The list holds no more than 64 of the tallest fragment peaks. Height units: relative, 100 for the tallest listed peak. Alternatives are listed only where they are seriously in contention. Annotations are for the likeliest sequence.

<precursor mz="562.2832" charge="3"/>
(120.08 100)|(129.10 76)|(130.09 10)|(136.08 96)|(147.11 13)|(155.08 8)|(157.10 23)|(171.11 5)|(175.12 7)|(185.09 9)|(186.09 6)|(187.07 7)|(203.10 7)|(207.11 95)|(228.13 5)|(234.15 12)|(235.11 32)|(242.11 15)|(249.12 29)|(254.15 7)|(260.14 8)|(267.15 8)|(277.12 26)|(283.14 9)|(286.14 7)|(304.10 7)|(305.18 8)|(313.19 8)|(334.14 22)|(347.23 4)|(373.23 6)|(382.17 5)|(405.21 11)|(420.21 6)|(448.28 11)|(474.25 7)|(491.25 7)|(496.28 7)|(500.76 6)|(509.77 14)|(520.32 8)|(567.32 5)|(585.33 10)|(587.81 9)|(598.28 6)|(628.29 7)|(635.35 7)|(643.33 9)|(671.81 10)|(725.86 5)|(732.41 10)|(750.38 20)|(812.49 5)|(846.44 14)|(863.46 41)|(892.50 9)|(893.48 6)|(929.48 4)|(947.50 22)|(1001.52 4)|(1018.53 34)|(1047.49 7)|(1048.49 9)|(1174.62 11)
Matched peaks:
- y1 +K, 147.11
- y2 +S, 234.15
- y3 +L, 347.23
- y4 +T, 448.28
- y5 +H, 585.33
- y6 +F, 732.41
- y7 +N, 846.44
- y8 +T, 947.50
- y8++, 474.25
- y9 +A, 1018.53
- y9++, 509.77
- y11 +GV, 1174.62
- y11++, 587.81
- y13++ +FE, 725.86
- b2 +AY, 235.11
- b3 +F, 382.17
- y1-H2O, 129.10
- y1-NH3, 130.09
- y5-H2O, 567.32
- y8-H2O, 929.48
- y9-H2O++, 500.76
- y12-H2O++, 643.33
- a2, 207.11
- int. GV, 157.10
- int. VA, 171.11
- int. EG, 187.07
- int. GVA, 228.13
- int. FE-CO, 249.12
- int. FE, 277.12
- int. EGV, 286.14
- int. FEG, 334.14
- imm F, 120.08
- imm Y, 136.08
Candidates:
1) AYFEGVATNFHTLSK, 99%
Mods: none
Chemical formula: C78H113N19O23
Mass error: +1.2 ppm
Explained intensity: 72%
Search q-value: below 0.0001
Observed mass: 1683.828 Da
Stretches of unproven order: A1-Y2, G5-V6

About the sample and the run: The sample is from Maribacter sp. MAR_2009_72. Sample conditions: strain: MAR_2009_72 (DSM 29384); material: cells; medium: HaHa_100V with 0.3 g/L casamino acids; treatment: galactose; dose: 2 g/L; time: harvest at OD600 0.25. The peptides come from proteins digested with trypsin. Recorded with HCD fragmentation (instrument: Q Exactive HF).